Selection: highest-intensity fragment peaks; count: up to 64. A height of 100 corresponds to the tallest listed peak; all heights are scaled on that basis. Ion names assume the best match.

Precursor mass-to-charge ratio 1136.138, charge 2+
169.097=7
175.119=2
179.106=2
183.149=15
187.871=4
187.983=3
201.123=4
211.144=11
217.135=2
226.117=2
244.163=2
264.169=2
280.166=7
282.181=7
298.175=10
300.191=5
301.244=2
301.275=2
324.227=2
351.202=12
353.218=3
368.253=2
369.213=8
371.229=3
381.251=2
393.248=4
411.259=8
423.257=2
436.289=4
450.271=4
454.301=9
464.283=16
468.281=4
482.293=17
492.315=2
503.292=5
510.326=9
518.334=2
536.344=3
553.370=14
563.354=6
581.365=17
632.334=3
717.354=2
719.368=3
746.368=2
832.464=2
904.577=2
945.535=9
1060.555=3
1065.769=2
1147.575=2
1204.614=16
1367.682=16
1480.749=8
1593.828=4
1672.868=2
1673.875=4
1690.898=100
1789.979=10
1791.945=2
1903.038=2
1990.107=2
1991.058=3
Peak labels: 175.12 [y1 +R] | 503.29 [y4 +LNT] | 632.33 [y5 +E] | 719.37 [y6 +S] | 832.46 [y7 +I] | 945.54 [y8 +L] | 1060.56 [y9 +D] | 1147.58 [y10 +S] | 1204.61 [y11 +G] | 1367.68 [y12 +Y] | 1480.75 [y13 +L] | 1593.83 [y14 +L] | 1690.90 [y15 +P] | 1789.98 [y16 +V] | 1903.04 [y17 +L] | 1990.11 [y18 +S] | 169.10 [b2 +AP] | 282.18 [b3 +I] | 369.21 [b4 +S] | 482.29 [b5 +L] | 581.37 [b6 +V] | 904.58 [b9 +PLL] | 1672.87 [y15-H2O] | 1673.88 [y15-NH3] | 264.17 [b3-H2O] | 351.20 [b4-H2O] | 464.28 [b5-H2O] | 563.35 [b6-H2O] | 454.30 [a5] | 553.37 [a6] | 183.15 [int PI-CO] | 201.12 [int IS] | 211.14 [int PI] | 280.17 [int PIS-H2O] | 298.18 [int PIS] | 300.19 [int SLV] | 324.23 [int PLL] | 411.26 [int PISL] | 510.33 [int PISLV]
What it could be: {"APISLVPLLYGSDLISELNTR": "firm"}
Chemical formula: C103H171N25O32
Theoretical neutral mass: 2270.2522 Da
Bond coverage: 17 of 20
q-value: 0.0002
Source protein: Uncharacterized protein (PANT1444_LOCUS20711, A0A7S0I4X0)
Location: 218-238
Observed mass: 2270.261 Da
Order not fixed by the main ion series: A1-P2, L18-T20

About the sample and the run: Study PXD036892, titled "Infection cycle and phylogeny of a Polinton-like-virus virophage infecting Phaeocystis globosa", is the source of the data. The sample: method: Q Exactive HF. The peptides come from proteins digested with trypsin. Fragmented using HCD.